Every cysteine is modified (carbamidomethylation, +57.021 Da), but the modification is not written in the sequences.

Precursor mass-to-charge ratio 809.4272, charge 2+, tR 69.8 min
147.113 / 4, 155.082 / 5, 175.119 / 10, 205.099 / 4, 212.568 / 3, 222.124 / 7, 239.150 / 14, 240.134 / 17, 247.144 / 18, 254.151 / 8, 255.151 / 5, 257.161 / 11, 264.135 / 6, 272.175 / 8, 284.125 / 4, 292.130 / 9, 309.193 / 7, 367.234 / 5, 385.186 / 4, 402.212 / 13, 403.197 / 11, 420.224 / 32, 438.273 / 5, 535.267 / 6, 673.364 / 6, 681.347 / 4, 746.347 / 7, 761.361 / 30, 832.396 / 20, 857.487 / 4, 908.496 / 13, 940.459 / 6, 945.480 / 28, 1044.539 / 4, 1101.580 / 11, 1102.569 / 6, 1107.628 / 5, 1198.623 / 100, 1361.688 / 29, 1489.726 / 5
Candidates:
  KQYPGVLAPETCVR (99%)
Mods: only the fixed ones | Calculated monoisotopic mass: 1616.8345 Da | Mass error: +3.3 ppm | Share of listed intensity explained: 79% | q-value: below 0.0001 | Taxon: Rattus norvegicus | Observed mass: 1616.840 Da
Peak assignments: y11 (1198.623); b3 (420.224); y6 (761.361); y12 (1361.688); y8 (945.480); y7 (832.396); b2-NH3 (240.134); b2-H2O (239.150); b3-H2O (402.212); b3-NH3 (403.197); y10 (1101.580); b2 (257.161); y1 (175.119); internal-QY (292.130); internal-PGV (254.151); b6 (673.364); y4 (535.267); internal-QY-CO (264.135); internal-PG (155.082); internal-PGVLA (438.273); internal-PGVL (367.234); b8 (857.487); y9 (1044.539); y12(2+) (681.347)

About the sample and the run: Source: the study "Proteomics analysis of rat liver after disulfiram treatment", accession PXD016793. Material from Rattus norvegicus was analysed. Conditions of this sample: strain: Sprague-Dawley; material: liver; treatment: none (standard diet alone); dose: 0 mg/kg body weight; medium: standard diet; time: 12 weeks. Protease: trypsin. The instrument was Q Exactive, and the fragmentation method was HCD.